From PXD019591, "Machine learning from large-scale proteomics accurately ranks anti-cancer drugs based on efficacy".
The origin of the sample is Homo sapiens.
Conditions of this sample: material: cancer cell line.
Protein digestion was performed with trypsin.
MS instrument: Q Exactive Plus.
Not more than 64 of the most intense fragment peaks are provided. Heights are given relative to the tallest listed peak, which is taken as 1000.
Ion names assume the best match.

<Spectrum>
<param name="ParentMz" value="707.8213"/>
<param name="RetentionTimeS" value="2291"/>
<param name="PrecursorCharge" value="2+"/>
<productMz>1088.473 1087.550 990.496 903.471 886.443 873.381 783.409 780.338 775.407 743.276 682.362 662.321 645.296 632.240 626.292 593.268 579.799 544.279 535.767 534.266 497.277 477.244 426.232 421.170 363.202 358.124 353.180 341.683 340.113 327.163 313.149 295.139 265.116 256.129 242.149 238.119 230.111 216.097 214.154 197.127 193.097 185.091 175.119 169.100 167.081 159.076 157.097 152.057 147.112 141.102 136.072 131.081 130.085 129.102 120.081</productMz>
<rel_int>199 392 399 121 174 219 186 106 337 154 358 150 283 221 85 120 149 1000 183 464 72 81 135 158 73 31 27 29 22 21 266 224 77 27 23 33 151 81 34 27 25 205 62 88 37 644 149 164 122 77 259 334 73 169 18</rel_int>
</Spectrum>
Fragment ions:
120.081,immonium F
129.102,y1-H2O
130.085,y1-NH3
131.081,a2
147.112,y1
157.097,internal PS-CO
159.076,b2
167.081,internal PS-H2O
185.091,internal PS
214.154,internal QL-CO
216.097,internal SQ
230.111,b3
238.119,internal APS-H2O
242.149,internal QL
256.129,internal APS
295.139,internal PSQ-H2O
313.149,internal PSQ
327.163,b4
363.202,y3-H3PO4
426.232,internal PSQL
477.244,y4-H3PO4
534.266,y5-H3PO4
544.279,y10-H3PO4^2
579.799,y11-H3PO4^2
593.268,y10^2
632.240,y5
662.321,y6-H3PO4
743.276,y6-NH3
775.407,y7-H3PO4
783.409,b8
873.381,y7
903.471,y8-H3PO4
990.496,y9-H3PO4
1087.550,y10-H3PO4
1088.473,y9
Leading candidate: SAAPSQLQGNS[+79.9663]FK
ID confidence: 99%
Lower-ranked matches: none
Precursor mass error: -0.6 ppm | Bond coverage: 6 of 12 | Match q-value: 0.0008 | Order not shown by the fragments: S1-A2, S5-Q6, L7-Q8, G9-F12